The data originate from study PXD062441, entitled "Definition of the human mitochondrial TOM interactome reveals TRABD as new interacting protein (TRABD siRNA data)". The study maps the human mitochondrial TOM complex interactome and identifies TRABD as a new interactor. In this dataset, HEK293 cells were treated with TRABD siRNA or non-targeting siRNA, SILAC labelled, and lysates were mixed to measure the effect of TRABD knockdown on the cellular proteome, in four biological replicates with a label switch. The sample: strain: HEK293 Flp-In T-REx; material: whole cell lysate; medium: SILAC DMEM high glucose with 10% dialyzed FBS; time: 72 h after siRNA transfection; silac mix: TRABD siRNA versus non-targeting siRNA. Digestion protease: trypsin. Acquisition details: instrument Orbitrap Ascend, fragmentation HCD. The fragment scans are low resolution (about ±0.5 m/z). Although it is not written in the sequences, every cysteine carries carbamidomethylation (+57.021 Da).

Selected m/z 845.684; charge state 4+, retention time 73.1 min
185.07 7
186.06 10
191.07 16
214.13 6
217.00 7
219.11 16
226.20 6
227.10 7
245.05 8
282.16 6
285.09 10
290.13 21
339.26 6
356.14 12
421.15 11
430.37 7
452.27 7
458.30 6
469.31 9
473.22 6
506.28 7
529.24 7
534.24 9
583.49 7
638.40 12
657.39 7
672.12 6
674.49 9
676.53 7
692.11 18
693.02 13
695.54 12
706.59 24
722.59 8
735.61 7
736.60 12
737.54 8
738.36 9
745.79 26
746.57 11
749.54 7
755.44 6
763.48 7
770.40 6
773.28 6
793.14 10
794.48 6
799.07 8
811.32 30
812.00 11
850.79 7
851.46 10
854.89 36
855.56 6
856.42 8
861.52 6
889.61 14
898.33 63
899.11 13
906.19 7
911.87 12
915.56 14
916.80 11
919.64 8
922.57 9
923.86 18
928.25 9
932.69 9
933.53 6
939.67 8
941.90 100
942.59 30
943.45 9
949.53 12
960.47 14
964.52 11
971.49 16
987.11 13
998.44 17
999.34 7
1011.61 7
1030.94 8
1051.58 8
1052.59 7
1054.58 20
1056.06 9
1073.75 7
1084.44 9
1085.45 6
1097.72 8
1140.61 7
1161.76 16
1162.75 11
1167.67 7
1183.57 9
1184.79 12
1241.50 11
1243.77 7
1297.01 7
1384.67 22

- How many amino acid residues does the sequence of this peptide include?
  Residue count: 31.

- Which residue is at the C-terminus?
  Arginine [R].

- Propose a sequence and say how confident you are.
  AFAMIIDK(+8)LEEDISSSMTNSTAASR(+10)PPVTLR(+10) (99%)

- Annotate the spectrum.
  y1 +R(+10) 185.07, y12(2+) 638.40, y13(2+) +N 695.54, y15(2+) +MT 811.32, y16(2+) +S 854.89, y18(2+) +SS 941.90, y19(2+) +I 998.44, y20(2+) +D 1056.06, y23(2+) +LEE 1241.50, y25(3+) +DK(+8) 911.87, y26(3+) +I 949.53, y28(3+) +MI 1030.94, y29(3+) +A 1054.58, b2 +AF 219.11, b3 +A 290.13, b4 +M 421.15, b5 +I 534.24, b9 1011.61, b10 +E 1140.61, b12 +ED 1384.67, b13(2+) +I 749.54, b14(2+) +S 793.14, y17-H2O(2+) 889.61, a2 191.07, y17(2+) or b8 898.33

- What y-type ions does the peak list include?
  y1, y12, y13, y15, y16, y18, y19, y20, y23, y25, y26, y28 and y29.

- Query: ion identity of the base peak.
  The m/z 941.90 peak is y18(2+), meaning the last 18 residues (SSSMTNSTAASRPPVTLR), charge 2+.

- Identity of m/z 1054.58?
  What appears at m/z 1054.58 is y29(3+), namely the last 29 residues (AMIIDKLEEDISSSMTNSTAASRPPVTLR), charge 3+.

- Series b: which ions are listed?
  b2, b3, b4, b5, b9, b10, b12, b13 and b14.